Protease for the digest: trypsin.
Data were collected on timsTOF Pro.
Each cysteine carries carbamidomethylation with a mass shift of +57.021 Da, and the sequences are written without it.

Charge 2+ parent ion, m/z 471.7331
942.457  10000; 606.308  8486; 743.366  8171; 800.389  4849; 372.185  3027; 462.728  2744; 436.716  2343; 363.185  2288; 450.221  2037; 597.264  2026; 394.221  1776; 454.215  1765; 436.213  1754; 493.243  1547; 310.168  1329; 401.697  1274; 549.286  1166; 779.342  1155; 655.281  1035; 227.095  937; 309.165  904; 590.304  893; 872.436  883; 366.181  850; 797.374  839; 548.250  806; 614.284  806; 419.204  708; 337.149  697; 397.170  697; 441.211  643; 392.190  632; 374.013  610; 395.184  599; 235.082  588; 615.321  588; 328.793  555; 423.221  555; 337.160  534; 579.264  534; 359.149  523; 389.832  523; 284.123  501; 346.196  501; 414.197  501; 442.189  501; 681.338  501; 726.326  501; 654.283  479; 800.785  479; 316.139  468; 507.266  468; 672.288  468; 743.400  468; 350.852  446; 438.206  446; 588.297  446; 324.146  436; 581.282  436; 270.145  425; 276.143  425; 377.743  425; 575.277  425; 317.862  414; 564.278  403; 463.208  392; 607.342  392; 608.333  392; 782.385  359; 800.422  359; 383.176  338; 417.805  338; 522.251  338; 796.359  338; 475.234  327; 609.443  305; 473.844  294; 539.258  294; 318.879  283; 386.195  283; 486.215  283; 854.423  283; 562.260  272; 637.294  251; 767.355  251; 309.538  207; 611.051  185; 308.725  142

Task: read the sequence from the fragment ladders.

With a charge of 2+, the precursor at m/z 471.7331 amounts to 941.452 Da as a neutral molecule.

Series: y; read from: C-terminus; start: water plus a proton (19.018):
y(n) 363.185: +344.167 = a gap (residues unknown)
y(n) 450.221: +87.036 = S
y(n) 549.286: +99.065 = V
y(n) 606.308: +57.022 = G
y(n) 743.366: +137.058 = H
y(n) 800.389: +57.023 = G
What remains between the final y ion and the whole peptide (MH+)? 142.07 = tentatively A + A

b ladder (N-terminus first), start = proton (1.007):
b(n) 337.160: +336.153 = a gap (residues unknown)
b(n) 493.243: +156.083 = maybe R, or G + V; order not shown
b(n) 681.338: +188.095 = maybe S + T; order not shown
b(n) 796.359: +115.021 = D
Step from the last b ion to MH+ less water: 128.09 = K

Joining the ladders at b 681.338 and y 363.185: 101.06 = T

From these steps alone: (142.07 Da)GHGVSTDK.

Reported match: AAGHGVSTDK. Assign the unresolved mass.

The gap of 142.07 is AA, calculated 142.074.
The peptide's calculated mass is 941.457 Da.

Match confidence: high, 99%
Fragment annotation: 363.185 -> y3 | 450.221 -> y4 | 549.286 -> y5 | 606.308 -> y6 | 743.366 -> y7 | 372.185 -> y7^2 | 800.389 -> y8 | 436.213 -> y9^2 | 337.160 -> b4 | 493.243 -> b6 | 681.338 -> b8 | 796.359 -> b9 | 588.297 -> y6-H2O | 782.385 -> y8-H2O | 392.190 -> y8-NH3^2 | 475.234 -> b6-H2O | 309.165 -> a4 | 462.728 -> prec-H2O^2 | 942.457 -> prec